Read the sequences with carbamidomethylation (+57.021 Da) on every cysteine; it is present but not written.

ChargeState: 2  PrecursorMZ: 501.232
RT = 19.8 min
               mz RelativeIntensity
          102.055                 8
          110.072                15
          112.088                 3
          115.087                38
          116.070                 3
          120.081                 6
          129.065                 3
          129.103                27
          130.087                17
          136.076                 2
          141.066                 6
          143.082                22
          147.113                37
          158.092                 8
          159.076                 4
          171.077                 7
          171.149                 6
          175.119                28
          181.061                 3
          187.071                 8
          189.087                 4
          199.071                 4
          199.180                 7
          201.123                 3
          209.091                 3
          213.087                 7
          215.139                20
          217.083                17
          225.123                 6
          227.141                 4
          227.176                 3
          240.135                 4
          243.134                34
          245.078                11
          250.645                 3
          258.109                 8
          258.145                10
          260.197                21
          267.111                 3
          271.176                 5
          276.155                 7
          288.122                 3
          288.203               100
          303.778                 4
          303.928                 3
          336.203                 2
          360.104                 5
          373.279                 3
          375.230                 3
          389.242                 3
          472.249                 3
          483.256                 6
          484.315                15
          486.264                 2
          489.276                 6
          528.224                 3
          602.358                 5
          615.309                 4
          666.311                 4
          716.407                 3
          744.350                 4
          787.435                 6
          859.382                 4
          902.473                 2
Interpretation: AADEDPDLR (very high)
Molecular formula: C40H64N12O18 | Theoretical neutral mass: 1000.4462 Da | Explained intensity: 39% | Bonds covered: 6 of 8 | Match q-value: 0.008 | Protein: Alpha-soluble NSF attachment protein (alphaSnap, Q23983) | Organism: Drosophila melanogaster | Precursor neutral mass: 1000.449 Da
Fragment matches: immonium E at 102.055 | immonium R-NH3 at 112.088 | a(2) at 115.087 | b(2) at 143.082 | y(1)-NH3 at 158.092 | y(1) at 175.119 | y(4)++ at 250.645 | b(3) at 258.109 | y(2)-NH3 at 271.176 | y(2) at 288.203 | int(DED) at 360.104 | y(4)-NH3 at 483.256 | y(5) at 615.309 | y(6) at 744.350 | y(7) at 859.382

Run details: Source species: Drosophila melanogaster. Recorded for this sample: extract: affinity pull-down. The proteins were cleaved with trypsin. The instrument in this experiment was Q Exactive; ions were fragmented by HCD.